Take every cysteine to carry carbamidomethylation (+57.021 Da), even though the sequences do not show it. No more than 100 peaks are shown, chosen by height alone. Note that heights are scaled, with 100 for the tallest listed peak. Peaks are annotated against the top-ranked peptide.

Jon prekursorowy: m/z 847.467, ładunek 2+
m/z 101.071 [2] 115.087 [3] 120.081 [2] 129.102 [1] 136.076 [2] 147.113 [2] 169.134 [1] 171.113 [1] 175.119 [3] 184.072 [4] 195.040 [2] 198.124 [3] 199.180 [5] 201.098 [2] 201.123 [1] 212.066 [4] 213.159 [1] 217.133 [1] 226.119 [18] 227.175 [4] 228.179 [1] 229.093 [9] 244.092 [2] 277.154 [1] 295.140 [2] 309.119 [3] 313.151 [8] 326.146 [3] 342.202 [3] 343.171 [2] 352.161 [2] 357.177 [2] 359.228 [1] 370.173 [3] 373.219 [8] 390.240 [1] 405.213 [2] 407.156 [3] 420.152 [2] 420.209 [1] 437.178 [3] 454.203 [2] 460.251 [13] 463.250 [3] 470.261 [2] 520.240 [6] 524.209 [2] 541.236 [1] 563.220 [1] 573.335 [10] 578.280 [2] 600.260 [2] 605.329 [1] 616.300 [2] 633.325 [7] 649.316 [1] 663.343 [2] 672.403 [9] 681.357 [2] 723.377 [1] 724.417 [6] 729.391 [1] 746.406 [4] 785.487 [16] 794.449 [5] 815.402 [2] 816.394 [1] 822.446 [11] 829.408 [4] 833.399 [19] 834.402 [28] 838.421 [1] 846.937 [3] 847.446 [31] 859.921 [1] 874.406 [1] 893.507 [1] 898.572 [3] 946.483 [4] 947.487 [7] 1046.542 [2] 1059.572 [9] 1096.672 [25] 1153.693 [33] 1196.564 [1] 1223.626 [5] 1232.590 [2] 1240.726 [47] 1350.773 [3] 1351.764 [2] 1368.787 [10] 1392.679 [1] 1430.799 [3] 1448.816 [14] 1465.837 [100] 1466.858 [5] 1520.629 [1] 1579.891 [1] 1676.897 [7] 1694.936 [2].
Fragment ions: immonium Q = 101.071, y1 = 175.119, internal-PQ-CO = 198.124, internal-IL-CO = 199.180, a2 = 201.098, internal-LS = 201.123, b2-NH3 = 212.066, internal-LV = 213.159, internal-PQ = 226.119, internal-IL = 227.175, internal-IL M+1 = 228.179, b2 = 229.093, internal-PQS-H2O = 295.140, b3-NH3 = 309.119, internal-PQS = 313.151, b3 = 326.146, internal-PQSG = 370.173, y3 = 373.219, b4-NH3 = 437.178, b4 = 454.203, y4 = 460.251, b5-NH3 = 524.209, b5 = 541.236, y5 = 573.335, y6 = 672.403, y14-H2O++ = 724.417, y7 = 785.487, y8 = 898.572, y10 = 1096.672, y11 = 1153.693, y12 = 1240.726, y13-H2O = 1350.773, y13 = 1368.787, y14-NH3 = 1448.816, y14 = 1465.837, y15 = 1579.891
Proposed peptides:
1) NNPQSGPTILVLSPTR (prob. 99%)
Molecular formula: C73H124N22O24 | Calculated monoisotopic mass: 1692.9159 Da | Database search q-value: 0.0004 | Precursor neutral mass: 1692.919 Da

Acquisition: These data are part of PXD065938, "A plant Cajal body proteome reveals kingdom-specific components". The sample is from Nicotiana benthamiana. The sample: material: leaf nuclear fractions and isolated Cajal bodies; extract: fluorescence-activated sorted nuclei and particles, crosslink reversed; method: label-free, Orbitrap Exploris 480, top20 HCD; pooled peak list. Proteolysis was carried out with trypsin. The peak lists were processed by MaxQuant, which moves fragments of known charge to their 1+ m/z.